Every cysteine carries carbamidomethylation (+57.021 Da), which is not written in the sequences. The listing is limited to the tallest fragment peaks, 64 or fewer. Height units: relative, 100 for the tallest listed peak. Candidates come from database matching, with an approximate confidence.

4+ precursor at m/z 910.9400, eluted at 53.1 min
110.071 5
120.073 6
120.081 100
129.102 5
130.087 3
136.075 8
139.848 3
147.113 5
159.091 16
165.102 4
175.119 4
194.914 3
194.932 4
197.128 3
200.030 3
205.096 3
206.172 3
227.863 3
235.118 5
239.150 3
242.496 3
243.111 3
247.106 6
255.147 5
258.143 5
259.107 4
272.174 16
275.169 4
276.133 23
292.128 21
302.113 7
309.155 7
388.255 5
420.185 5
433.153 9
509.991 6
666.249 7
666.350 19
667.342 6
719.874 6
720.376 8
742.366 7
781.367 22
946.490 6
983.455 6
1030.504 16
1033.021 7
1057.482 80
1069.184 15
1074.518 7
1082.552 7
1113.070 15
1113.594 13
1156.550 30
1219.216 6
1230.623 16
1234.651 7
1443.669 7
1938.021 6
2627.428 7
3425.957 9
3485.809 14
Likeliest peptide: SGFQMDWLSEPHPVKPTFIGTQVFEDYDLQK at M+1
Match probability: 55%
Lower-ranked matches: SGFQMDWLSEPHPVKPTFIGTQ[Deamidated]VFEDYDLQK, 35%
Source protein: Methionine synthase (MTR, Q99707)
Organism: Homo sapiens
Explained peaks (top candidate):
110.071 5 imm H
120.073 6 unassigned
120.081 100 imm F
129.102 5 y1-H2O
130.087 3 y1-NH3
136.075 8 imm Y
139.848 3 unassigned
147.113 5 y1
159.091 16 imm W
165.102 4 unassigned
175.119 4 unassigned
194.914 3 unassigned
194.932 4 unassigned
197.128 3 PV internal
200.030 3 unassigned
205.096 3 GF internal
206.172 3 unassigned
227.863 3 unassigned
235.118 5 PH internal
239.150 3 unassigned
242.496 3 unassigned
243.111 3 unassigned
247.106 6 unassigned
255.147 5 unassigned
258.143 5 y2-NH3
259.107 4 unassigned
272.174 16 unassigned
275.169 4 y2
276.133 23 FQ internal
292.128 21 b3
302.113 7 DW internal
309.155 7 unassigned
388.255 5 y3
420.185 5 b4
433.153 9 MDW internal
509.991 6 unassigned
666.249 7 b6
666.350 19 y5
667.342 6 unassigned
719.874 6 unassigned
720.376 8 unassigned
742.366 7 unassigned
781.367 22 y6
946.490 6 unassigned
983.455 6 unassigned
1030.504 16 y26^3
1033.021 7 unassigned
1057.482 80 y8
1069.184 15 unassigned
1074.518 7 unassigned
1082.552 7 unassigned
1113.070 15 y19^2
1113.594 13 unassigned
1156.550 30 y9
1219.216 6 unassigned
1230.623 16 unassigned
1234.651 7 unassigned
1443.669 7 unassigned
1938.021 6 unassigned
2627.428 7 unassigned
3425.957 9 unassigned
3485.809 14 unassigned

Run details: The sample was obtained from Homo sapiens. The sample was digested using trypsin. Fragmented using HCD.